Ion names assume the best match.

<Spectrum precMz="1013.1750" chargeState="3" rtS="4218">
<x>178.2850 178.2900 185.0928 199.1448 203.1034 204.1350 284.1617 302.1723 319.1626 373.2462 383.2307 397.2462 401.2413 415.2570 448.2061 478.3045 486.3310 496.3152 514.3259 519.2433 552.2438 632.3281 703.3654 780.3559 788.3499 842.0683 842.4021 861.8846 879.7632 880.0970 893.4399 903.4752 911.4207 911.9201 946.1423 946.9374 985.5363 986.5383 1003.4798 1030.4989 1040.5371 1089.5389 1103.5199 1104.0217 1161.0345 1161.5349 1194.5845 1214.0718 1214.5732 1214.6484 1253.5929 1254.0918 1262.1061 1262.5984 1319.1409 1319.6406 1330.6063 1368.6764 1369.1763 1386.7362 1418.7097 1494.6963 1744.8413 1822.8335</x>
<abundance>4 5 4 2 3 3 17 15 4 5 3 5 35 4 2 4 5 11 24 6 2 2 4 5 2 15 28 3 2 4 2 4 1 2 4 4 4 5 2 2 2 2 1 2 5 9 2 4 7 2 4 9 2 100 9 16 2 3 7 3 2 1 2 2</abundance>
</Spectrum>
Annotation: 1262.5984: y23(2+), 401.2413: b4, 514.3259: b5, 284.1617: b3-H2O, 1319.6406: y24(2+) 13C, 302.1723: b3, 496.3152: b5-H2O, 1319.1409: y24(2+), 1254.0918: y23-NH3(2+), 1214.5732: y22(2+) 13C, 1369.1763: y25(2+) 13C, 519.2433: y5, 486.3310: a5, 373.2462: a4, 703.3654: y7, 1214.0718: y22(2+), 1253.5929: y23-H2O(2+), 185.0928: b2-H2O, 319.1626: y3, 383.2307: b4-H2O, 203.1034: b2, 204.1350: y2, 1368.6764: y25(2+), 632.3281: y6, 552.2438: int(PPQND), 199.1448: int(VV), 448.2061: y4, 1744.8413: y16, 1194.5845: y11, 1494.6963: y14
Interpretation: TTVVIPPQNDIDLHANDMNFVAIAEN(+0.98)GK
Estimated confidence: firm, 98%
Modifications: deamidation on N26
Precursor mass error: +5.6 ppm
Bonds covered: 14 of 27
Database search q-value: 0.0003
From protein: Sulfite reductase [NADPH] hemoprotein beta-component (cysI, Q8X7U2)
Order taken from the database: P7-D12, L13-H14, A15-D17, M18-V21, G27-K28

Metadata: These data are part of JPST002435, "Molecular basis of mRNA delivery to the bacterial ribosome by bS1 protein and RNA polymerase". The biological material was derived from Escherichia coli. The sample: fraction: peptide SEC fraction 7. Protein digestion was performed with trypsin. Data were collected with HCD fragmentation on Orbitrap Fusion Lumos.